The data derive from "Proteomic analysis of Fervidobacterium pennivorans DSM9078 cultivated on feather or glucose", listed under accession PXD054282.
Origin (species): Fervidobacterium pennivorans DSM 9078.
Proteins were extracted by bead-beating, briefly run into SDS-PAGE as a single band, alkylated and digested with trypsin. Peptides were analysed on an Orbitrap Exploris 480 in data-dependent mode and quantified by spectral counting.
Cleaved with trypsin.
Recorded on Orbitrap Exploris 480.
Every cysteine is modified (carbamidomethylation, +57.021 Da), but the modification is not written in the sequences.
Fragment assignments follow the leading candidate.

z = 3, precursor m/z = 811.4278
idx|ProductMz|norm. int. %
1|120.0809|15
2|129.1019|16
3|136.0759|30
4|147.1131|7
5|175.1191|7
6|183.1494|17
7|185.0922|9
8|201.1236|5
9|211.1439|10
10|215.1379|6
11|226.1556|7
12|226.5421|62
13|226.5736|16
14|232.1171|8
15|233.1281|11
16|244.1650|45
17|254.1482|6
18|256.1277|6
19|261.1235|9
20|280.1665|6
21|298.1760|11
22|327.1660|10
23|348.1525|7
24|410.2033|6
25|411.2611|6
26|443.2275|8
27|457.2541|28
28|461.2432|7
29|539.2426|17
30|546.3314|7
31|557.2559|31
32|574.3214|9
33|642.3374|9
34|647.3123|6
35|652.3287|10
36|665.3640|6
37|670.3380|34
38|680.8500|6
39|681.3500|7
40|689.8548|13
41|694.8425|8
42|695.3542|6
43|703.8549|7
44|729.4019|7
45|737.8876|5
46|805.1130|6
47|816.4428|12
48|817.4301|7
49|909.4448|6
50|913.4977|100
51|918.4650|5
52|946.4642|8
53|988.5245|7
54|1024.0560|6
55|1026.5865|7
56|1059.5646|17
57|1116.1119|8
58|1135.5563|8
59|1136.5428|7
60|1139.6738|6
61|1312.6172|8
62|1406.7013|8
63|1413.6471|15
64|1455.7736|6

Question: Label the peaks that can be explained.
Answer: 147.11 [y1+] | 244.17 [y2+] | 729.40 [y7+] | 816.44 [y8+] | 913.50 [y9+] | 457.25 [y9++] | 1026.59 [y10+] | 1139.67 [y11+] | 261.12 [b2+] | 348.15 [b3+] | 461.24 [b4+] | 574.32 [b5+] | 1135.56 [b10+] | 647.31 [b12++] | 1406.70 [b13+] | 703.85 [b13++] | 129.10 [y1-H2O+] | 226.16 [y2-H2O+] | 443.23 [b4-H2O+] | 694.84 [b13-H2O++] | 233.13 [a2+] | 546.33 [a5+] | 183.15 [int(IP-CO)] | 185.09 [int(PS)] | 201.12 [int(SL)] | 211.14 [int(IP)] | 215.14 [int(TL)] | 256.13 [int(PSA)] | 280.17 [int(PSL-H2O)] | 298.18 [int(PSL)] | 327.17 [int(PSAA)] | 411.26 [int(PSLL)] | 557.26 [int(PSAATE)] | 136.08 [Imm-Y]

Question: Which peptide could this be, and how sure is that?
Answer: YPSLLGM(ox)NKDGTLIPSAATEIPK
Conf.: almost certain, 99%

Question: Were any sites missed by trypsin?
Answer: The peptide has 1, after K9.

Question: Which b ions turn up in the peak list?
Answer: b2, b3, b4, b5, b10, b12 and b13.